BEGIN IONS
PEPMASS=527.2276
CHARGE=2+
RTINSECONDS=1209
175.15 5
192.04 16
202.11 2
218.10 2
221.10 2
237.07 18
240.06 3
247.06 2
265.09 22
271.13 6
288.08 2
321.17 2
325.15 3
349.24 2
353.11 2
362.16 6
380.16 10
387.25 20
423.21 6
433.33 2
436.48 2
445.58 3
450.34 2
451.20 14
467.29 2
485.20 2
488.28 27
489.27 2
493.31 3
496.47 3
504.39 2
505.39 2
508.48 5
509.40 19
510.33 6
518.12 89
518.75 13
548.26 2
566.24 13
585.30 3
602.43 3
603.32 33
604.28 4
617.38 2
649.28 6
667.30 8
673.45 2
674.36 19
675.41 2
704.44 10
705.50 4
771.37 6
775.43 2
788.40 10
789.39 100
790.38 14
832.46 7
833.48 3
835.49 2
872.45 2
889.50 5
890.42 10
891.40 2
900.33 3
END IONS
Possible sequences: {"YTDAN(+0.98)TPDR": "confident"}
Precursor error: -0.4 ppm; Explained intensity: 74%; Bonds covered: 7 of 8; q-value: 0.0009
Marked peaks: 789.39 y7; 518.12 p-H2O^2; 603.32 y5; 488.28 y4; 265.09 b2; 387.25 y3; 674.36 y6; 237.07 a2; 790.38 y7 13C; 451.20 b4; 566.24 b5; 380.16 b3; 890.42 y8; 667.30 b6; 362.16 b3-H2O; 771.37 y7-H2O; 649.28 b6-H2O; 423.21 a4; 175.15 y1; 604.28 y5 13C; 585.30 y5-H2O; 489.27 y4 13C; 247.06 b2-H2O; 891.40 y8 13C; 548.26 b5-H2O; 675.41 y6 13C; 872.45 y8-H2O

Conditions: Proteolysis: trypsin. Acquisition: CID on LTQ Orbitrap Velos. MS2 resolution: low (0.5 m/z tolerance).